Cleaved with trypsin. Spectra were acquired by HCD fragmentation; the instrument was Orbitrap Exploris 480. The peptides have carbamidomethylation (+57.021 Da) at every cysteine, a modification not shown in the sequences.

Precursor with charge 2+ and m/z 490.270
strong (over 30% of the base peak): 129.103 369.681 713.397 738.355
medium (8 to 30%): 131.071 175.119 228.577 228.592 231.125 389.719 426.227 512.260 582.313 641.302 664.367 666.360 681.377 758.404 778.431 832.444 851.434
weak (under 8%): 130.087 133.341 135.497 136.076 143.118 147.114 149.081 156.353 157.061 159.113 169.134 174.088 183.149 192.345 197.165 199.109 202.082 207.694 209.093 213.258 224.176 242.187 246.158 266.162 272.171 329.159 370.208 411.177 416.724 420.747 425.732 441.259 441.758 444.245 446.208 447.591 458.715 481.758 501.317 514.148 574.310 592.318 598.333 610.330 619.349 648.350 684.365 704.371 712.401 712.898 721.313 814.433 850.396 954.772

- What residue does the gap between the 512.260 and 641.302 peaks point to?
  The residue matching the gap of 129.042 is glutamate (E), residue mass 129.043.

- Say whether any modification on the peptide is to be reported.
  Nope.

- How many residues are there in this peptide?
  Residue count: 8.

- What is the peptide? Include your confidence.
  KLPEEHAR
How sure: 0.99

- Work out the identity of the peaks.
  y1: 175.119
b2-H2O: 224.176
b2: 242.187
y2: 246.158
y6²⁺: 369.681
y7²⁺: 426.227
precursor-NH3²⁺: 481.758
y4: 512.260
y5: 641.302
y6: 738.355
y7: 851.434